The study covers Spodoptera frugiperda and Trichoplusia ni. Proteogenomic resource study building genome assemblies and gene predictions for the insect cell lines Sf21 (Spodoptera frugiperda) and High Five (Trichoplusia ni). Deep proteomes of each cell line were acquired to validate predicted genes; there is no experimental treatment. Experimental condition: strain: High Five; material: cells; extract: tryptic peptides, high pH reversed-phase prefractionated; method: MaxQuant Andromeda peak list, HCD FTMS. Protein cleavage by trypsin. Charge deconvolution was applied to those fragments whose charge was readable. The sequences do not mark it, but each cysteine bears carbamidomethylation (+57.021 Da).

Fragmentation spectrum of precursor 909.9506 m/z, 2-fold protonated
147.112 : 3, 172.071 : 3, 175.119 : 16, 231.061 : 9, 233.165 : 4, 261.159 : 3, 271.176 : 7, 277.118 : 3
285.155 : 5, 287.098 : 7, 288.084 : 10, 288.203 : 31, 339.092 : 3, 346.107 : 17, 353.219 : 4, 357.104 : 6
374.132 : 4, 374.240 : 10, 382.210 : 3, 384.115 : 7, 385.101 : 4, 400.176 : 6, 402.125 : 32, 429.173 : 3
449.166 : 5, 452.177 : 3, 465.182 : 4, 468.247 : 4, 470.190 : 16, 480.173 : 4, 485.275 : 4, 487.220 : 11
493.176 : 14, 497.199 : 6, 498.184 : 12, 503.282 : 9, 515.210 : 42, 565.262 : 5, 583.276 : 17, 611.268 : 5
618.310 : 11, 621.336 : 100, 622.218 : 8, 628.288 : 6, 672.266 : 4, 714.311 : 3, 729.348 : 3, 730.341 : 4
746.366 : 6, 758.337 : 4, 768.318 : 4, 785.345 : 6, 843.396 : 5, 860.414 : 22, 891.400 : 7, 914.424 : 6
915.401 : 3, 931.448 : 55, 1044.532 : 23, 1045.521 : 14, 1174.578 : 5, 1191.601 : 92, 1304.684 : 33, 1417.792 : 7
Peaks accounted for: y1 at 147.11, y3 at 374.24, y4 at 503.28, y5 at 618.31, y6 at 746.37, y7 at 860.41, y8 at 931.45, y9 at 1044.53, y10 at 1191.60, y11 at 1304.68, b2 at 231.06, b3 at 288.08, b4 at 402.13, b5 at 515.21, b6 at 628.29, y4-18 at 485.28, y6-17 at 729.35, y8-17 at 914.42, y10-17 at 1174.58, b4-18 at 384.12, b4-17 at 385.10, b5-18 at 497.20, b5-17 at 498.18, b6-17 at 611.27, b7-17 at 758.34, a4 at 374.13, internal GN at 172.07, internal IF-28 at 233.17, internal IF at 261.16, internal GNL at 285.16, internal DGN at 287.10, internal ANQD at 429.17
Possible peptides:
  DDGNLIFIANQDENIK | 0.99
Mods: none
Calculated mass: 1817.8796 Da
Matched intensity: 57%
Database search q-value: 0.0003
Residues the ladder does not order: N14-I15